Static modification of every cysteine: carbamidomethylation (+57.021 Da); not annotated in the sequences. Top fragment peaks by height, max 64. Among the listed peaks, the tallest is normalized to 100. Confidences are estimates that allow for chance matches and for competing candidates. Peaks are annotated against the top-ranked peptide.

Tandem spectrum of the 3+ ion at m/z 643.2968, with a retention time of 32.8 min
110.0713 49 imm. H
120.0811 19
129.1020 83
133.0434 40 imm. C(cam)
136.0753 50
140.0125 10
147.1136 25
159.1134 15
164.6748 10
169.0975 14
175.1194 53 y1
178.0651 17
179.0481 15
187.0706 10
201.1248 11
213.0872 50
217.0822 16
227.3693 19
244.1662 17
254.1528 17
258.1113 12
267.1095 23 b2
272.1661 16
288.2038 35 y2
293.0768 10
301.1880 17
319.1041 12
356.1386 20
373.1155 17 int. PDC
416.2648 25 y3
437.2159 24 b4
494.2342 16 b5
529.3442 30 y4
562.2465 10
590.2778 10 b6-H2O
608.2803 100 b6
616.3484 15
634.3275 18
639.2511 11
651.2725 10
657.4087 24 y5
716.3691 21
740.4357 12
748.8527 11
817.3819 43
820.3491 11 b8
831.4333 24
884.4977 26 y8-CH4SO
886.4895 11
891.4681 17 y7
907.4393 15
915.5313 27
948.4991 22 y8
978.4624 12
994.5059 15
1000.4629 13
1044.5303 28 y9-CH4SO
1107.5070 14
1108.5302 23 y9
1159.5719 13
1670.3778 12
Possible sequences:
- HEGLGNPDCGSM(ox)QLQLR (confidence 99%)
Modifications: oxidation on M12 | Calculated monoisotopic mass: 1926.8676 Da | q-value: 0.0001 | Species: Homo sapiens | Precursor neutral mass: 1926.869 Da

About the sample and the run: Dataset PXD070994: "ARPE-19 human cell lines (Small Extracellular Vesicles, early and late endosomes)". Organism(s): Homo sapiens. Recorded for this sample: strain: ARPE-19; material: small extracellular vesicles. Peptides were generated by digestion with trypsin. For these measurements the instrument was Q Exactive HF.